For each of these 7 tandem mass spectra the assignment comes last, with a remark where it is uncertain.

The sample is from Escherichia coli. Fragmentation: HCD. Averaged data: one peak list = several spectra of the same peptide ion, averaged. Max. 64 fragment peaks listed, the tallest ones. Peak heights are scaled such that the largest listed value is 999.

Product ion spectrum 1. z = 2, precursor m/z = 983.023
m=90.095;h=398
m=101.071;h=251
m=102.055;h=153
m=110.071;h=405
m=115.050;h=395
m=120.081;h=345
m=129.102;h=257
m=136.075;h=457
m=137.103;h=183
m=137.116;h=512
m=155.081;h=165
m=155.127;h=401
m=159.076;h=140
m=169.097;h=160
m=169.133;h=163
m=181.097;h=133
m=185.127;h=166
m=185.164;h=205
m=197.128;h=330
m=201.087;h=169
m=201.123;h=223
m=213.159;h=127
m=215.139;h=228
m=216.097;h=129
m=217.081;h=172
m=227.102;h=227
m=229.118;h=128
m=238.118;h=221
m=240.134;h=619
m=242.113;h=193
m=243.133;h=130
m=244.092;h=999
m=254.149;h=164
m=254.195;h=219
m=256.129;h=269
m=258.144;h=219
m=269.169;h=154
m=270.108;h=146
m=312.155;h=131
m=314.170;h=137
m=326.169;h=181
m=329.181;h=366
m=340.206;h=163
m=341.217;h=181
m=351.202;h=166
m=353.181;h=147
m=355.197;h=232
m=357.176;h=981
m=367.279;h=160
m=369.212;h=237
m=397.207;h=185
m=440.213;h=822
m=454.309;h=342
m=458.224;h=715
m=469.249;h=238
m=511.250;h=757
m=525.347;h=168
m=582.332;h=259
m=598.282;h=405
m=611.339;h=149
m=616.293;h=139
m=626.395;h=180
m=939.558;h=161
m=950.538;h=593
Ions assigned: 155.127 is y(1) +K(+8); 269.169 is y(2) +N; 340.206 is y(3) +A; 469.249 is y(4) +E; 582.332 is y(5) +L; 950.538 is y(9); 159.076 is b(2) +AS; 258.144 is b(3) +V; 137.116 is y(1)-H2O; 240.134 is b(3)-H2O; 102.055 is E immonium
Best candidate: ASVIDTATNAAPGTILEANK(+8), probability 0.90
Backbone bonds with an ion: 8 of 19

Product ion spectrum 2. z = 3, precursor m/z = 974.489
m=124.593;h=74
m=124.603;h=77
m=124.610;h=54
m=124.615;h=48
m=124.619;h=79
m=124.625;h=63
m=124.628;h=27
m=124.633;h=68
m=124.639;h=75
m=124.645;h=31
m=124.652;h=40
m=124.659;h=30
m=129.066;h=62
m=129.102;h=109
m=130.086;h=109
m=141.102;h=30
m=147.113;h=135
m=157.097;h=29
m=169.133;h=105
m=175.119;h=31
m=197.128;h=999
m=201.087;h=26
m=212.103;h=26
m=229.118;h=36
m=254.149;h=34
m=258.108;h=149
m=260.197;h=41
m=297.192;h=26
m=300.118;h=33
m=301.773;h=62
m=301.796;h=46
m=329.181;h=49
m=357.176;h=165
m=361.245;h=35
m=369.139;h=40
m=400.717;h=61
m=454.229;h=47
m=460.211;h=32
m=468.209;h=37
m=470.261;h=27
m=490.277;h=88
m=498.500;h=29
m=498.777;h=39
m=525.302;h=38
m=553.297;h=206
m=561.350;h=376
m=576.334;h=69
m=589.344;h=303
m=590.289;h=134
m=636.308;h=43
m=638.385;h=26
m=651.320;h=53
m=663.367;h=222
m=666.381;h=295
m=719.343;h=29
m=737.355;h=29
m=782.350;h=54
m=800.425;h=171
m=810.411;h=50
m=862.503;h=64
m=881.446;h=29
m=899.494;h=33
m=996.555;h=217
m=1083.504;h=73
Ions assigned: 147.113 is y(1) +K; 260.197 is y(2) +L; 361.245 is y(3) +T; 576.334 is y(6) +GSA; 663.367 is y(7) +S; 800.425 is y(8) +H; 400.717 is y(8)^2; 899.494 is y(9) +V; 996.555 is y(10) +P; 498.777 is y(10)^2; 129.102 is y(1)-H2O; 130.086 is y(1)-NH3; 258.108 is internal-GAE; 357.176 is internal-GAEV
Best candidate: QS(ph)PNVFRMRLM(ox)GAEVIPVHSGSATLK, probability 0.50; QS(ph)PNVFRM(ox)RLMGAEVIPVHSGSATLK, probability 0.40

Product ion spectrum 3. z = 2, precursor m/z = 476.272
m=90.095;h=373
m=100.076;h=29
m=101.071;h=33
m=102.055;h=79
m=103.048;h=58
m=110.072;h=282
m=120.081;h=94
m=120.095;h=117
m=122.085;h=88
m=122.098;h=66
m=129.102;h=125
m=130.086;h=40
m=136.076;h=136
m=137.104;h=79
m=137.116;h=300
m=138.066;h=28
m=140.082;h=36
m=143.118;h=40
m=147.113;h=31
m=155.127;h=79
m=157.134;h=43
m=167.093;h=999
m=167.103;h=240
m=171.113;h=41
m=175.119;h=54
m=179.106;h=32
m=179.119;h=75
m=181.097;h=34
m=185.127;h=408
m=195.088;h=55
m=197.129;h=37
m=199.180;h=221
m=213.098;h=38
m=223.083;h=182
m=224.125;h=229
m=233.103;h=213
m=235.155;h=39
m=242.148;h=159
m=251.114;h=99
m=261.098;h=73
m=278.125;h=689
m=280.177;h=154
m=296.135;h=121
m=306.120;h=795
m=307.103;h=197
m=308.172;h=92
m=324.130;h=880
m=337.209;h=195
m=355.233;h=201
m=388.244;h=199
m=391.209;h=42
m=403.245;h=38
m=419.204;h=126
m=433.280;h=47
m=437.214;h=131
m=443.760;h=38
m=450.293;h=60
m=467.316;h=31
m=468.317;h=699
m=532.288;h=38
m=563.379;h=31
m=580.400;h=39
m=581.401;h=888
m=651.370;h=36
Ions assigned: 324.130 is b(2) +EH(cam); 437.214 is b(3) +I; 403.245 is y(6)-NH3^2; 306.120 is b(2)-H2O; 419.204 is b(3)-H2O; 532.288 is b(4)-H2O; 102.055 is a(1); 296.135 is a(2); 110.072 is H immonium
Best candidate: EH(cam)ILLGR(cam), probability 0.85; another sequence or form, probability 0.15
Backbone bonds with an ion: 2 of 6

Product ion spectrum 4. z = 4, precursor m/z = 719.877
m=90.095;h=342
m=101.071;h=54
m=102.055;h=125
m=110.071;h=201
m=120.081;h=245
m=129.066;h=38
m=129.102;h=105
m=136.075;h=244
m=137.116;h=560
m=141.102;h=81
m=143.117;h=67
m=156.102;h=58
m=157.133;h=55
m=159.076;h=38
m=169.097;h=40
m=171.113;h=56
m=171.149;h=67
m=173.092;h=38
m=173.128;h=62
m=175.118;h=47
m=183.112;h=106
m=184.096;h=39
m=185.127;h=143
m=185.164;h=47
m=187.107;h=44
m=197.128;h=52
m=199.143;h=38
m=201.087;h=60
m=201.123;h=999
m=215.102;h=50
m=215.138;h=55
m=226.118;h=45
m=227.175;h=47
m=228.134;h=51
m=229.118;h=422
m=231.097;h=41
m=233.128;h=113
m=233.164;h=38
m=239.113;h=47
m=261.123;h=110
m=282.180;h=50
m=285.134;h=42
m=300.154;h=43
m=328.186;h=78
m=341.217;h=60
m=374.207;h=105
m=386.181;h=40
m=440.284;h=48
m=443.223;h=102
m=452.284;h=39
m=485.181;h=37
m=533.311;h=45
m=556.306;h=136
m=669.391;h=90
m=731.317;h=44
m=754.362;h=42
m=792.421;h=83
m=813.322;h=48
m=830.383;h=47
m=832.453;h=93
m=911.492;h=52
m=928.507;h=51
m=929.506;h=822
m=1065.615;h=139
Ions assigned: 229.118 is b(2) +DL; 328.186 is b(3) +V; 201.123 is a(2); 374.207 is internal-PYI; 386.181 is internal-THF; 485.181 is internal-DMTH; 102.055 is E immonium; 110.071 is H immonium; 120.081 is F immonium; 136.075 is Y immonium
Best candidate: DLVVDMTHFIESLEAIK(ox)PYIIGNAR(ox), probability 0.45; another sequence or form, probability 0.55

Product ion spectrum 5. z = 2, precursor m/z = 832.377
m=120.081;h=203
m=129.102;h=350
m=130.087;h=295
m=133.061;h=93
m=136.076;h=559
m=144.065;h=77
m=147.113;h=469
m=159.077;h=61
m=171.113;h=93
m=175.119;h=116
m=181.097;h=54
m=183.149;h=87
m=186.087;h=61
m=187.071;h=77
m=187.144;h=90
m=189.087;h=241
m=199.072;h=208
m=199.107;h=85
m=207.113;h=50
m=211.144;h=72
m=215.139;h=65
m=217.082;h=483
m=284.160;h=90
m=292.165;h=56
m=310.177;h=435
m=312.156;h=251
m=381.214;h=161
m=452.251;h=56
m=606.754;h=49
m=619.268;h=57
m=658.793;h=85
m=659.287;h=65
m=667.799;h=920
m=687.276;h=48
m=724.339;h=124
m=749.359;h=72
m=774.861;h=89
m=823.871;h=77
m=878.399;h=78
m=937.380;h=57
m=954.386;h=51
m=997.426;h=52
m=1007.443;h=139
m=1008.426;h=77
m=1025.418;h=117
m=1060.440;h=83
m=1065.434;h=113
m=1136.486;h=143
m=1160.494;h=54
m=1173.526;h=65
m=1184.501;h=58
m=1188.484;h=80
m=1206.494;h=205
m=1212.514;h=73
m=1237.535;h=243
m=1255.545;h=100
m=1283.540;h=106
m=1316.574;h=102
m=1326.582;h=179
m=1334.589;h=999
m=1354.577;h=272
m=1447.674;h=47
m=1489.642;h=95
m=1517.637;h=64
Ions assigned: 147.113 is y(1) +K; 310.177 is y(2) +Y; 381.214 is y(3) +A; 452.251 is y(4) +A; 878.399 is y(7) +E(na)QF; 1007.443 is y(8) +E; 1136.486 is y(9) +E; 1237.535 is y(10) +T; 619.268 is y(10)^2; 1334.589 is y(11) +P; 667.799 is y(11)^2; 1447.674 is y(12) +L; 724.339 is y(12)^2; 774.861 is y(13)^2 +T; 217.082 is b(2) +DT; 937.380 is b(8); 1065.434 is b(9) +Q; 1212.514 is b(10) +F; 1283.540 is b(11) +A; 1354.577 is b(12) +A; 1517.637 is b(13) +Y; 129.102 is y(1)-H2O; 130.087 is y(1)-NH3; 292.165 is y(2)-H2O; 1316.574 is y(11)-H2O; 658.793 is y(11)-H2O^2; 659.287 is y(11)-NH3^2; 199.072 is b(2)-H2O; 312.156 is b(3)-H2O; 189.087 is a(2); 1184.501 is a(10); 1255.545 is a(11); 1326.582 is a(12); 1489.642 is a(13); 823.871 is p-NH3^2; 171.113 is internal-PT-CO; 181.097 is internal-PT-H2O; 183.149 is internal-LP-CO; 187.144 is internal-TL-CO; 199.107 is internal-PT; 211.144 is internal-LP; 215.139 is internal-TL; 120.081 is F immonium; 136.076 is Y immonium
Best candidate: DTLPTEEEQFAAYK, carrying a sodium ion in place of a proton (+21.982 Da) at an undetermined site, probability 0.99

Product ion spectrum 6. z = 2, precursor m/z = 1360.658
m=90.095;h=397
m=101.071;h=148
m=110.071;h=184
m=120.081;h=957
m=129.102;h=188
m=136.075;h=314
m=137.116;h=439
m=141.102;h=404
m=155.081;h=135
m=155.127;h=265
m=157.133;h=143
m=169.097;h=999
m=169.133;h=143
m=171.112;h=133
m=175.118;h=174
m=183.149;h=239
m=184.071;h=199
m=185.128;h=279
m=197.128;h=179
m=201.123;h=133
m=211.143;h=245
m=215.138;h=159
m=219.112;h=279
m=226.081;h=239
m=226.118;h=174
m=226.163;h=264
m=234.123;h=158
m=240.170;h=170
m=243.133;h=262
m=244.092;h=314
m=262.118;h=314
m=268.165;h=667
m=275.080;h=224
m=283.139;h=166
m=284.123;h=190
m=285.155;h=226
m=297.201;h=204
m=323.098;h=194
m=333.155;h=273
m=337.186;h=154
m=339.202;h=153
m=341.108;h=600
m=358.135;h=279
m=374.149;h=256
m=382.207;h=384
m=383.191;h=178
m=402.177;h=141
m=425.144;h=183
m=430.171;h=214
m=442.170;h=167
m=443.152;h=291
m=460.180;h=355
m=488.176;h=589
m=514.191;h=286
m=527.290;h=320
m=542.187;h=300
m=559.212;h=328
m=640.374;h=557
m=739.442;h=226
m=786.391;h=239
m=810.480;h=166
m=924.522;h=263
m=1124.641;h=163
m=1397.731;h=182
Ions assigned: 244.092 is b(2) +EN; 201.123 is y(2)-H2O; 226.081 is b(2)-H2O; 341.108 is b(3)-H2O; 488.176 is b(4)-H2O; 559.212 is b(5)-H2O; 120.081 is F immonium
Best candidate: ENN(deam)FALPAVNC(cam)VGTDSINAVLETAAK(deam), probability 0.40; EN(deam)NFALPAVNC(cam)VGTDSINAVLETAAK(deam), probability 0.15; another sequence or form, probability 0.45

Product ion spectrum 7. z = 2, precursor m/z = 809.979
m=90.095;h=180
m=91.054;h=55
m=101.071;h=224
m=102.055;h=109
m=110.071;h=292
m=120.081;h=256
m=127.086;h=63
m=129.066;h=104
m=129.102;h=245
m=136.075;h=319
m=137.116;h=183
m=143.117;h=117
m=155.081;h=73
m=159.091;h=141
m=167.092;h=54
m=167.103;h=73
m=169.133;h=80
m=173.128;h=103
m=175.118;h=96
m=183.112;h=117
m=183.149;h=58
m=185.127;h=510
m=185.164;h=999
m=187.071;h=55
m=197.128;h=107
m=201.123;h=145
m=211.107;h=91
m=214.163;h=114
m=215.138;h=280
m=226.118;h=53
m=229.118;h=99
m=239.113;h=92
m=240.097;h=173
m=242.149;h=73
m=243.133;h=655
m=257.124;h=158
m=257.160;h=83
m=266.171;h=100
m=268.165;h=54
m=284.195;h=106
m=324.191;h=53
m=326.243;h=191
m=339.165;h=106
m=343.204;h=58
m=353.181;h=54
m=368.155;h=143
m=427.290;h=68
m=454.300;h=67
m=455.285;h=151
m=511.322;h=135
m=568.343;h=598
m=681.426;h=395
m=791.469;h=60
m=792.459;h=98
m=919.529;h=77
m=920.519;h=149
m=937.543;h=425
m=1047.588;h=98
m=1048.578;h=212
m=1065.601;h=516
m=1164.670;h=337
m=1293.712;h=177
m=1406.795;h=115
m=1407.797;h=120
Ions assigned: 185.127 is y(1) +R(+10); 284.195 is y(2) +V; 454.300 is y(4) +GI; 511.322 is y(5) +G; 568.343 is y(6) +G; 681.426 is y(7) +L; 937.543 is y(9) +QQ; 1065.601 is y(10) +Q; 1164.670 is y(11) +V; 1293.712 is y(12) +E; 1406.795 is y(13) +L; 326.243 is b(3) +LVL; 455.285 is b(4) +E; 1048.578 is y(10)-NH3; 792.459 is b(7)-H2O; 920.519 is b(8)-H2O; 185.164 is a(2); 427.290 is a(4); 201.123 is internal-EV-CO; 211.107 is internal-EV-H2O; 215.138 is internal-LE-CO; 229.118 is internal-EV; 242.149 is internal-QL; 243.133 is internal-LE; 257.124 is internal-QQ; 101.071 is Q immonium; 102.055 is E immonium; 1407.797 is y(13) 13C
Best candidate: LVLEVQQQLGGGIVR(+10), probability 0.99
Backbone bonds with an ion: 11 of 14